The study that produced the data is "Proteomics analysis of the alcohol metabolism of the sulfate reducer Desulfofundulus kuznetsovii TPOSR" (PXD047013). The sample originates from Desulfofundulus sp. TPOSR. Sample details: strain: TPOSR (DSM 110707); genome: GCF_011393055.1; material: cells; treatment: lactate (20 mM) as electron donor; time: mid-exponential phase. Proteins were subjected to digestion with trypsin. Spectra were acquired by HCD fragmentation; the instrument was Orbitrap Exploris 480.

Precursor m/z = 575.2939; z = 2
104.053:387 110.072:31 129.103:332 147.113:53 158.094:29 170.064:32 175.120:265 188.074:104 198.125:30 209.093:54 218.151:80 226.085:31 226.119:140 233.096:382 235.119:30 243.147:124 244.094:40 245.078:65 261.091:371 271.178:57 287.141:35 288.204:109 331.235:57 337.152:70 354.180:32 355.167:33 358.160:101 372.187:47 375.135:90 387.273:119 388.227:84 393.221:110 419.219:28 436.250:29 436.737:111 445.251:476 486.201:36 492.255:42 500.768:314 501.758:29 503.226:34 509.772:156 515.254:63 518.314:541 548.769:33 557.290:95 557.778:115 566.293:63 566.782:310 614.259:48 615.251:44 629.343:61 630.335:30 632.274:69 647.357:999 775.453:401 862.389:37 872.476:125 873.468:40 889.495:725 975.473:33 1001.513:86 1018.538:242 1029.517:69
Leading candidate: MENKEMVIR [99%]
Elemental formula: C47H84N14O15S2
Calculated mass: 1148.5682 Da
Backbone bonds with an ion: 8 of 8
Observed mass: 1148.573 Da
Stretches of unproven order: none
Peak identities: 104.053 (Imm-M); 158.094 (y1-NH3); 175.120 (y1); 226.085 (int EN-H2O); 233.096 (a2); 243.147 (int NK); 244.094 (int EN); 261.091 (b2); 271.178 (y2-NH3); 288.204 (y2); 354.180 (int ENK-H2O); 372.187 (int ENK); 375.135 (b3); 387.273 (y3); 388.227 (y6 2+); 436.250 (y7-H2O 2+); 436.737 (y7-NH3 2+); 445.251 (y7 2+); 486.201 (b4-NH3); 500.768 (y8-H2O 2+); 503.226 (b4); 509.772 (y8 2+); 518.314 (y4); 566.293 (precursor-H2O 2+); 566.782 (precursor-NH3 2+); 614.259 (b5-H2O); 615.251 (b5-NH3); 629.343 (y5-H2O); 630.335 (y5-NH3); 632.274 (b5); 647.357 (y5); 775.453 (y6); 862.389 (b7); 872.476 (y7-NH3); 889.495 (y7); 975.473 (b8); 1001.513 (y8-NH3); 1018.538 (y8)